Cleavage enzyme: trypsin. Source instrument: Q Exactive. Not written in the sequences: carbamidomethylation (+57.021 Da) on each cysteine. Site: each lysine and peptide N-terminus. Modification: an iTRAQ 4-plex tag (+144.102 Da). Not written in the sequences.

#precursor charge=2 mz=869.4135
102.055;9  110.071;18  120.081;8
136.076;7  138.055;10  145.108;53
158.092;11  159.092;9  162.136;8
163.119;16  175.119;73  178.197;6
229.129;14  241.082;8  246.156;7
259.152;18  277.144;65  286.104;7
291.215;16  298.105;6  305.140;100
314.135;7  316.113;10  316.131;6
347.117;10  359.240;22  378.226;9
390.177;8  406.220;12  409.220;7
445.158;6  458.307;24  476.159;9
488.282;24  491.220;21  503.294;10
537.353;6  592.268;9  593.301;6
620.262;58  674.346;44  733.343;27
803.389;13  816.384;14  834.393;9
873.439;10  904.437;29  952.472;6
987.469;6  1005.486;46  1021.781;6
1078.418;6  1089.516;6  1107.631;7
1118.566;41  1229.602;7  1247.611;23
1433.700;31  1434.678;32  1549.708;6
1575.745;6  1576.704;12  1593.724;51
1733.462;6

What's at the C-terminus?
It is arginine (R).

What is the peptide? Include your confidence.
CWELTTEGEEIAR
Posterior probability: 99%

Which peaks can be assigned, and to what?
102.055 → immonium E
145.108 → tag ion
158.092 → y1-NH3
159.092 → immonium W
175.119 → y1
229.129 → y2-NH3
246.156 → y2
277.144 → a1
298.105 → int. EGE-H2O
305.140 → b1
316.113 → int. EGE
316.131 → int. WE
359.240 → y3
445.158 → int. EGEE
488.282 → y4
491.220 → b2
592.268 → a3
620.262 → b3
674.346 → y6
733.343 → b4
803.389 → y7
816.384 → b5-H2O
834.393 → b5
904.437 → y8
987.469 → y9-H2O
1005.486 → y9
1118.566 → y10
1229.602 → y11-H2O
1247.611 → y11
1433.700 → y12

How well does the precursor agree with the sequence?
Computed m/z 869.4153, giving -2.1 ppm error.

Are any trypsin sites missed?
Zero missed sites.

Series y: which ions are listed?
y1, y2, y3, y4, y6, y7, y8, y9, y10, y11 and y12.